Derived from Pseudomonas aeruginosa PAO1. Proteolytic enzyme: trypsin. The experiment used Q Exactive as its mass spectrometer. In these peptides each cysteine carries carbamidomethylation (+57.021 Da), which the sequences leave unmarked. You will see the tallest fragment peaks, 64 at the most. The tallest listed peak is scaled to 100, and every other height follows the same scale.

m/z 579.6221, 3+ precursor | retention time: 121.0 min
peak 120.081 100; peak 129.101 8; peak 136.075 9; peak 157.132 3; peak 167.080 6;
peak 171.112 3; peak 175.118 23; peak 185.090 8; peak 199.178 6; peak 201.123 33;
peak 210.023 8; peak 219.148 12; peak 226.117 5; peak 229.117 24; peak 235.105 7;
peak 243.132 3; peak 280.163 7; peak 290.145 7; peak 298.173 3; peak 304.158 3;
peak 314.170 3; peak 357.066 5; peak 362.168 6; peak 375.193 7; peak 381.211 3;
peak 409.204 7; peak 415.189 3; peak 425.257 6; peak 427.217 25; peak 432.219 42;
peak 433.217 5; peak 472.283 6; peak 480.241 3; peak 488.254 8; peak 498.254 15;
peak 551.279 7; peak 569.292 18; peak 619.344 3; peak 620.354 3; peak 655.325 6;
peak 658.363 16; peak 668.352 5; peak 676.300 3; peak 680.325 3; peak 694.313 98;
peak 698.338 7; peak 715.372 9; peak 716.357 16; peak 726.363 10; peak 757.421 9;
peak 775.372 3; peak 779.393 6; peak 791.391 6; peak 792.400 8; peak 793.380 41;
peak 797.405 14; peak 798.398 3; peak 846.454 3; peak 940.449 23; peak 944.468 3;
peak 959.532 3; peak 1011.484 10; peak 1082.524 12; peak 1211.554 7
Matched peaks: 175.118 -> y1, 304.158 -> y2, 375.193 -> y3, 432.219 -> y4, 290.145 -> y5++, 694.313 -> y6, 793.380 -> y7, 940.449 -> y8, 1011.484 -> y9, 1082.524 -> y10, 1211.554 -> y11, 229.117 -> b2, 655.325 -> b6, 726.363 -> b7, 797.405 -> b8, 944.468 -> b9, 415.189 -> y4-NH3, 676.300 -> y6-H2O, 775.372 -> y7-H2O, 779.393 -> b8-H2O, 201.123 -> a2, 298.173 -> a3, 167.080 -> internal PS-H2O, 185.090 -> internal PS, 243.132 -> internal LE, 314.170 -> internal LEA, 362.168 -> internal FVD, 427.217 -> internal EPSL, 498.254 -> internal PSLEA, 569.292 -> internal PSLEAA, 120.081 -> F immonium
Proposed peptides:
- VEPSLEAAFVDFGAER - firm, 99%
Error: +1.6 ppm
Explained intensity: 73%
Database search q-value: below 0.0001
Organism: Pseudomonas aeruginosa
Precursor neutral mass: 1735.844 Da
Stretches of unproven order: V1-E2, P3-L5